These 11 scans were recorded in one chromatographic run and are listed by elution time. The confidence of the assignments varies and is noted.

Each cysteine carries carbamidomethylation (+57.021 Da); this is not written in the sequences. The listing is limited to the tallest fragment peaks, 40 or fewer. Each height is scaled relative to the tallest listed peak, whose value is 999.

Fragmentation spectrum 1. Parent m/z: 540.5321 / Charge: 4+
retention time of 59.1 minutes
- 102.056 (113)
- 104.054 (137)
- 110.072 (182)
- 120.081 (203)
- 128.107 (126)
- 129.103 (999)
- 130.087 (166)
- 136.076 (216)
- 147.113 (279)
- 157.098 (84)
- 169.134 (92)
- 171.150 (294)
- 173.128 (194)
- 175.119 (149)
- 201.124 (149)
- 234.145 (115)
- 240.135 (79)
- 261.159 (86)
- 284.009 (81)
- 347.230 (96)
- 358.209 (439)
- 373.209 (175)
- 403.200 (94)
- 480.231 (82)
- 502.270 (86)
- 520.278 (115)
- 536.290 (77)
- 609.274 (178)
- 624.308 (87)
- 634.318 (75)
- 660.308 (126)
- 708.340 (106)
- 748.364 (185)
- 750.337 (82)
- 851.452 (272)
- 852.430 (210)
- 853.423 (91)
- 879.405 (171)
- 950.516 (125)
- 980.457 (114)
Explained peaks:
147.113	y1
373.209	y3
520.278	y4
750.337	y6
502.270	b9^2+
129.103	y1-H2O
130.087	y1-NH3
171.150	a2
480.231	int. HRAD
102.056	imm E
110.072	imm H
120.081	imm F
136.076	imm Y
Ranked matches:
- VVEHRADPVLYKDDFPEK at M+2 90%
Modifications: none
Formula: C98H149N25O30
Intensity explained: 44%
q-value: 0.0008

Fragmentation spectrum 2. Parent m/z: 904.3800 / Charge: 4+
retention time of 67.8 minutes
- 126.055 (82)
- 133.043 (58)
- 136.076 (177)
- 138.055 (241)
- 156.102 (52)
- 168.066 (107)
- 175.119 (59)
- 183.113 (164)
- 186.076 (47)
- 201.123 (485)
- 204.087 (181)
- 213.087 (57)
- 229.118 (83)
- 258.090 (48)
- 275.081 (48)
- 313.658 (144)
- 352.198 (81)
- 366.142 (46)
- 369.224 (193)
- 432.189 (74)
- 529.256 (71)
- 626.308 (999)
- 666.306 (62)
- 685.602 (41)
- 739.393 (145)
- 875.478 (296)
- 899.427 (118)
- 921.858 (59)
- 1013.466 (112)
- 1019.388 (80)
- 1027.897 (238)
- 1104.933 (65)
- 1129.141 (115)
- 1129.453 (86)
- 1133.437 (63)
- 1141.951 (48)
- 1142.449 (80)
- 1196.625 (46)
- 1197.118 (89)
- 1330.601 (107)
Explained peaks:
175.119	y1
369.224	y3
529.256	y4
626.308	y5
313.658	y5^2+
739.393	y6
899.427	y7
1013.466	y8
1330.601	y11
229.118	b2
1141.951	b19^2+
352.198	y3-NH3
1133.437	b19-NH3^2+
201.123	a2
213.087	int. PD
258.090	int. PC
275.081	int. NC
432.189	int. PGYN
133.043	imm C(cam)
136.076	imm Y
1142.449	b19^2+ M+1
Ranked matches:
- EVPDACFNHNGEHRCENTDPGYNCLPCPPR at M+2 80%
- EVPDACFNHN[Deamidated]GEHRCENTDPGYNCLPCPPR at M+1 5%

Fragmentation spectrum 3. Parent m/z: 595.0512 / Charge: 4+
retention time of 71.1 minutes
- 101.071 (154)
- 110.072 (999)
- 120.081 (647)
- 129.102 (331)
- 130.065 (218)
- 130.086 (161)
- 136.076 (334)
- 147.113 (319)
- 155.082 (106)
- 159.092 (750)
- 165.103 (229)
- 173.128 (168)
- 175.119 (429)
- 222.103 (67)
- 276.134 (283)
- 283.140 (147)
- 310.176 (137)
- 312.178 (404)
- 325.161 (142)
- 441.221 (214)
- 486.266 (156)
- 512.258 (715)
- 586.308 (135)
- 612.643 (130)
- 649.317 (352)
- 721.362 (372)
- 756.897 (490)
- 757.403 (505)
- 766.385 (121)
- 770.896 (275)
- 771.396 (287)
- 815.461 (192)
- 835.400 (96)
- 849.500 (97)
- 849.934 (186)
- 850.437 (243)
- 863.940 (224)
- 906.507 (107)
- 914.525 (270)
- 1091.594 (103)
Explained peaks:
175.119	y1
312.178	y2
441.221	y3
512.258	y4
649.317	y5
325.161	y5^2+
835.400	y6
486.266	b4
721.362	b11^2+
770.896	b12^2+
863.940	b13^2+
101.071	imm Q
110.072	imm H
159.092	imm W
771.396	b12^2+ M+1
Ranked matches:
- LTRDQWEDRIQVWHAEHR at M+2 90%
Modifications: none
Formula: C104H155N35O30
Intensity explained: 49%
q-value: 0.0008

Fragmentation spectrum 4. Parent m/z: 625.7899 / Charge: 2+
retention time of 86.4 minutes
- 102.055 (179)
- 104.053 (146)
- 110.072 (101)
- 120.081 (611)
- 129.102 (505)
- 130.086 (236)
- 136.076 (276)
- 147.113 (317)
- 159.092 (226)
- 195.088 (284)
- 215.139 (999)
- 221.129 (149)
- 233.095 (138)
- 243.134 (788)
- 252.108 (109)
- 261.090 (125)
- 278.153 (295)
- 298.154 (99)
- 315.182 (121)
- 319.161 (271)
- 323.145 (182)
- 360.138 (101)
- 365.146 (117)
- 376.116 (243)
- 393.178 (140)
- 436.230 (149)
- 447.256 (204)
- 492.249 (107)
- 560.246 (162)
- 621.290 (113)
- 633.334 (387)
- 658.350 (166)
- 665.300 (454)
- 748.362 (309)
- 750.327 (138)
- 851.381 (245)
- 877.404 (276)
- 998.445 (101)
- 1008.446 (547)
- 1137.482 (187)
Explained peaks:
147.113	y1
319.161	y3
447.256	y4
633.334	y5
748.362	y6
877.404	y7
1008.446	y8
1137.482	y9
243.134	b2
129.102	y1-H2O
130.086	y1-NH3
560.246	y9-H2O^2+
215.139	a2
233.095	int. EM-CO
261.090	int. EM
315.182	int. WK
376.116	int. MED
102.055	imm E
104.053	imm M
159.092	imm W
Ranked matches:
- IEMEDWKGDK 99%
Modifications: none
Formula: C54H83N13O19S
Intensity explained: 62%
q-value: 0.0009

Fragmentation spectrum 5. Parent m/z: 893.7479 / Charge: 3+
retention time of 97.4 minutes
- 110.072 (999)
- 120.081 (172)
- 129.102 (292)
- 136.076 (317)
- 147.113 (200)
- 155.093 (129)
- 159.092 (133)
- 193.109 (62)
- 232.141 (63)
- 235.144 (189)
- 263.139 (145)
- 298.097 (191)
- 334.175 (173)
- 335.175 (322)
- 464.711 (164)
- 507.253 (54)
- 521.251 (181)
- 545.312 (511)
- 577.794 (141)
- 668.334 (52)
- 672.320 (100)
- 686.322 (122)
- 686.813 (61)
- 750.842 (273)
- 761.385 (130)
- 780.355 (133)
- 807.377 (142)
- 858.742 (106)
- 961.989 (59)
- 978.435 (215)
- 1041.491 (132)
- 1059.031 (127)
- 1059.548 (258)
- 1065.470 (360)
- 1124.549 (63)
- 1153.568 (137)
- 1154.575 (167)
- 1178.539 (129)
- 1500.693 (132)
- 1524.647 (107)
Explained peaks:
147.113	y1
335.175	y3
545.312	y5
761.385	y7
978.435	y9
1065.470	y10
1524.647	y14
298.097	b2
668.334	b5
464.711	b7^2+
1041.491	b8
521.251	b8^2+
1154.575	b9
577.794	b9^2+
686.322	b11^2+
750.842	b12^2+
807.377	b13^2+
129.102	y1-H2O
110.072	imm H
Ranked matches:
- HCTLRMELLGCELSGCSEPLGMK at M+1 99%
Modifications: only the fixed ones
Formula: C109H184N32O36S5
Intensity explained: 63%
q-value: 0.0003

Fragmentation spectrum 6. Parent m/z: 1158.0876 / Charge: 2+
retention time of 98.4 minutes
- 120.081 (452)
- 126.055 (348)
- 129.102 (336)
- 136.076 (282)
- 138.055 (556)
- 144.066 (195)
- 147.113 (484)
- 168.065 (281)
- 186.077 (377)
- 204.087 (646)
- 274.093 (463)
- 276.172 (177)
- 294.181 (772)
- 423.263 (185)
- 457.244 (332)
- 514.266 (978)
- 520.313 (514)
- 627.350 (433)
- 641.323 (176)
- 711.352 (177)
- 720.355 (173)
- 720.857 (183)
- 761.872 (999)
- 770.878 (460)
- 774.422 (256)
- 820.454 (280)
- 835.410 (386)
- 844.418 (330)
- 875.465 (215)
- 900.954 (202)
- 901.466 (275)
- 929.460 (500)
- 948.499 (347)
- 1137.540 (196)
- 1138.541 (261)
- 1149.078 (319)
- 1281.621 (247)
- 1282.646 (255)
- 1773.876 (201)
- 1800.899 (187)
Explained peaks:
147.113	y1
294.181	y2
457.244	y3
514.266	y4
627.350	y5
774.422	y6
875.465	y7
948.499	b8
641.323	b11^2+
720.355	b13^2+
770.878	b14^2+
844.418	b15^2+
1800.899	b16
900.954	b16^2+
929.460	b17^2+
129.102	y1-H2O
276.172	y2-H2O
711.352	b13-H2O^2+
761.872	b14-H2O^2+
835.410	b15-H2O^2+
1149.078	prec-NH3^2+
120.081	imm F
136.076	imm Y
720.857	b13^2+ M+1
Ranked matches:
- AVQHREVQGFESATFLGYFK at M+1 99%
Modifications: none
Formula: C107H156N28O30
Intensity explained: 63%
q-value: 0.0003

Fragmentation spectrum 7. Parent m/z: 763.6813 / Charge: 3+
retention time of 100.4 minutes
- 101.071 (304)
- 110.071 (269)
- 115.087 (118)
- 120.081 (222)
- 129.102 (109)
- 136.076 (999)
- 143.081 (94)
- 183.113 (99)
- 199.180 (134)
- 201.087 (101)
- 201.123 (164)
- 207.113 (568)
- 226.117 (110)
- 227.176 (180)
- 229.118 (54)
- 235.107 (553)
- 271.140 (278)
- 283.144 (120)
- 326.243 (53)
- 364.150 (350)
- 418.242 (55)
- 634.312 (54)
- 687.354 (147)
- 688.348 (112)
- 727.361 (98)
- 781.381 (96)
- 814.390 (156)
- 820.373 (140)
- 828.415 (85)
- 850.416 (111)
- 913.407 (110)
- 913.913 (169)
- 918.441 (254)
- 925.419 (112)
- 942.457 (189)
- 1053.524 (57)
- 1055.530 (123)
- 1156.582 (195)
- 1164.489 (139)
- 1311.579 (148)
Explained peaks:
418.242	y3
634.312	y5
781.381	y6
918.441	y7
1164.489	y9
1311.579	y10
820.373	y14^2+
913.407	y16^2+
235.107	b2
364.150	b3
129.102	y1-H2O
207.113	a2
183.113	int. SI-H2O
201.087	int. AE
201.123	int. SI
229.118	int. EV
110.071	imm H
120.081	imm F
136.076	imm Y
913.913	y16^2+ M+1
Ranked matches:
- YAEVADAGSIFMDHFTDRDK at M+1 99%
Modifications: none
Formula: C100H146N26O34S
Intensity explained: 63%
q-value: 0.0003

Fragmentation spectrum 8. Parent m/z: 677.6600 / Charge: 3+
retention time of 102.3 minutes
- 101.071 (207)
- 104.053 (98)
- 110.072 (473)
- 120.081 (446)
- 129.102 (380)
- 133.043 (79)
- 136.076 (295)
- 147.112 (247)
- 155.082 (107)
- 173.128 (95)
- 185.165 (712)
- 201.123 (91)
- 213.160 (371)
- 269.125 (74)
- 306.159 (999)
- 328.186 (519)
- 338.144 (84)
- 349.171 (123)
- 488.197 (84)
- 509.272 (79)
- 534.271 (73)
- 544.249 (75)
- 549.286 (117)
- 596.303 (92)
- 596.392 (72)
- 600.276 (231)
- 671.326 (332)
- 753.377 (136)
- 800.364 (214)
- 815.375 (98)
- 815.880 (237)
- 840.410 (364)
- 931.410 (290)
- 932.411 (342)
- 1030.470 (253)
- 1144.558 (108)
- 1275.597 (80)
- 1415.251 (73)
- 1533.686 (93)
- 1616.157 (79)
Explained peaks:
306.159	y2
534.271	y4
671.326	y5
800.364	y6
931.410	y7
1030.470	y8
596.303	b7
269.125	int. PGGG
104.053	imm M
110.072	imm H
932.411	y7 M+1
Ranked matches:
- VVDAPGGGSM[Oxidation]LVMEHLDMR at M+1 80%
- VVDAP[Oxidation]GGGSMLVMEHLDMR at M+1 10%

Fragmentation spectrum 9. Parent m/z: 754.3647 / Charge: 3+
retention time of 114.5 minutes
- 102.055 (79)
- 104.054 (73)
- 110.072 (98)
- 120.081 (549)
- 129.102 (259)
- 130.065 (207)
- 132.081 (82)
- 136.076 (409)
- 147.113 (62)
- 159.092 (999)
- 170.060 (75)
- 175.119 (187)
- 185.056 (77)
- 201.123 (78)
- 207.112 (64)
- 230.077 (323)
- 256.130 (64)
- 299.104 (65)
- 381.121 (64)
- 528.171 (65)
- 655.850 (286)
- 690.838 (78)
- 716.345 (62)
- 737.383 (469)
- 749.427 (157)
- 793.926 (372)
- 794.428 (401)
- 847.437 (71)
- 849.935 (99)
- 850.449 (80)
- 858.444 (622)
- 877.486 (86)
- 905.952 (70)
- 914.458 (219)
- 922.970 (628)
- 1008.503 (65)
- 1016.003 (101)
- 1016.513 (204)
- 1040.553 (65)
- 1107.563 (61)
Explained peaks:
175.119	y1
749.427	y7
877.486	y8
1040.553	y9
655.850	y11^2+
737.383	y12^2+
793.926	y13^2+
858.444	y14^2+
922.970	y15^2+
1016.003	y16^2+
230.077	b2
849.935	y14-NH3^2+
914.458	y15-NH3^2+
528.171	b4-NH3
201.123	int. IS
102.055	imm E
120.081	imm F
136.076	imm Y
159.092	imm W
794.428	y13^2+ M+1
1016.513	y16^2+ M+1
Ranked matches:
- DNWEELYNRYQGGFLISR at M+1 99%
Modifications: none
Formula: C102H146N28O31
Intensity explained: 79%
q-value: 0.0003

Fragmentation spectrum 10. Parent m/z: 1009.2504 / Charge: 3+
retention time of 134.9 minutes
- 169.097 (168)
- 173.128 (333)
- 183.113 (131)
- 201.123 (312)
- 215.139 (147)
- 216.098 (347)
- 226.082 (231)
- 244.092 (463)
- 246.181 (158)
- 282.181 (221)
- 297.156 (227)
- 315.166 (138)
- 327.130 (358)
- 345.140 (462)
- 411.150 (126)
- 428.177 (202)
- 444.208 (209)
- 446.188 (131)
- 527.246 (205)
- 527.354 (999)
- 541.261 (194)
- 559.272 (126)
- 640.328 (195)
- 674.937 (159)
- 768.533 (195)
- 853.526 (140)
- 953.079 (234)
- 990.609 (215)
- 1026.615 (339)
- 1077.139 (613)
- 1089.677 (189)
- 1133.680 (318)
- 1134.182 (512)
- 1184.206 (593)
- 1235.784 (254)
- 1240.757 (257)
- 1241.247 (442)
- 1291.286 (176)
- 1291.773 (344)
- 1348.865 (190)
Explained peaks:
246.181	y2
527.354	y5
768.533	y7
1235.784	y11
1348.865	y12
674.937	y12^2+
953.079	y17^2+
1026.615	y18^2+
1077.139	y19^2+
1133.680	y20^2+
1184.206	y21^2+
201.123	b2
315.166	b3
444.208	b4
183.113	b2-H2O
297.156	b3-H2O
527.246	b5-H2O
640.328	b6-H2O
173.128	a2
169.097	int. PA
215.139	int. TL
216.098	int. TN
226.082	int. NE-H2O
244.092	int. NE
282.181	int. PAI
327.130	int. TNE-H2O
345.140	int. TNE
446.188	int. TNET
1134.182	y20^2+ M+1
Ranked matches:
- VTNETLTLTFTVLQDIPVRDLKPAIVK at M+1 99%
Modifications: none
Formula: C138H234N34O41
Intensity explained: 79%
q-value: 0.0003

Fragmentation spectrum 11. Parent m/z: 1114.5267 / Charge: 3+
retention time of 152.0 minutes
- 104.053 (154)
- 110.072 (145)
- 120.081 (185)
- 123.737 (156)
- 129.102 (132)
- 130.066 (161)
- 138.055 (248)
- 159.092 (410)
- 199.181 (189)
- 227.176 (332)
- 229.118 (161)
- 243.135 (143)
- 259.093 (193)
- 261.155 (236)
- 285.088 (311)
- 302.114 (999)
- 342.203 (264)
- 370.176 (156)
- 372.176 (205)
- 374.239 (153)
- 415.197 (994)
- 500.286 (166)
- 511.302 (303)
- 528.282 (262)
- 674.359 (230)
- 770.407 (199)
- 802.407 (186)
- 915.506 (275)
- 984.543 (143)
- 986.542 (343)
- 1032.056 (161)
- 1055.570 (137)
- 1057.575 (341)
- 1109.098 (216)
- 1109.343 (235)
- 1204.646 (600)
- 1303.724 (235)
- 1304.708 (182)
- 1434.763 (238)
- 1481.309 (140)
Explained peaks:
261.155	y2
374.239	y3
511.302	y4
674.359	y5
915.506	y7
986.542	y8
1057.575	y9
1204.646	y10
1303.724	y11
1434.763	y12
302.114	b2
415.197	b3
528.282	b4
770.407	b6
129.102	y1-H2O
500.286	a4
199.181	int. LL-CO
227.176	int. LL
229.118	int. DL
243.135	int. LE
259.093	int. EE
342.203	int. DLL
372.176	int. LEE
104.053	imm M
110.072	imm H
120.081	imm F
159.092	imm W
Ranked matches:
- WDLLLEEIDCTEEEMMVFAALQYHINK at M+1 99%
Modifications: only the fixed ones
Formula: C149H226N34O47S3
Intensity explained: 77%
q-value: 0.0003

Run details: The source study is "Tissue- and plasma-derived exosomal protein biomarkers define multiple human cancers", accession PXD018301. The study covers Homo sapiens and Mus musculus. The study profiles the proteome of exosomes and exomeres from cancer cell lines, tissue explants, plasma and other bodily fluids to find pan-exosome markers and cancer-specific exosomal protein biomarkers. Conditions of this sample: material: exosomes from cell culture supernatant; extract: sequential ultracentrifugation, tryptic digest. Protease used: trypsin. MS/MS fragmentation: HCD.